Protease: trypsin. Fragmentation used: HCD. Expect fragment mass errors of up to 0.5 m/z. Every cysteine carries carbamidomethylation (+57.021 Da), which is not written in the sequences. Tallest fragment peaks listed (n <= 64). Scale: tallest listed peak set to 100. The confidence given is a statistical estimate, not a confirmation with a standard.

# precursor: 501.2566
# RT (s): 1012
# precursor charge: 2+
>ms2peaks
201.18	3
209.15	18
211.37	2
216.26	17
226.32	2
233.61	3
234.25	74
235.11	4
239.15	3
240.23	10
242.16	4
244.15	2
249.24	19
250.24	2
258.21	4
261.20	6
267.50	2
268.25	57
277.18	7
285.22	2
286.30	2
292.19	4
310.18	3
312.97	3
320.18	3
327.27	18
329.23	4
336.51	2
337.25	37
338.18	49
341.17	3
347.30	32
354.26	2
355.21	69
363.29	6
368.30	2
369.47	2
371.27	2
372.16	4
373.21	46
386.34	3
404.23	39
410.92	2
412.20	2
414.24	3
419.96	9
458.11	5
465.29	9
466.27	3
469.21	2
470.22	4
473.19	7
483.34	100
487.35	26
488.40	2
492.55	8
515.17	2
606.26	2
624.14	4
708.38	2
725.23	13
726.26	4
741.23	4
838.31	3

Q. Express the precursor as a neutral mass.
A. 1000.499 Da, where the mass equals 2 times (m/z − 1.00728).

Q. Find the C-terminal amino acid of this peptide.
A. K (lysine).

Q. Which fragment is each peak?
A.
mz,ion
261.20,y2
487.35,y4
725.23,y6
419.96,y7++
277.18,b2
515.17,b4
372.16,y3-H2O
469.21,y4-H2O
470.22,y4-NH3
606.26,y5-H2O
249.24,a2
492.55,precursor-H2O++
488.40,y4 isotope
726.26,y6 isotope

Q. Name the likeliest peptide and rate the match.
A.
#1 YLTHPENK (firm, 98%)

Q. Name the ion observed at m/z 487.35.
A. Peak m/z 487.35 -> y4: the last 4 residues (PENK), charge 1+.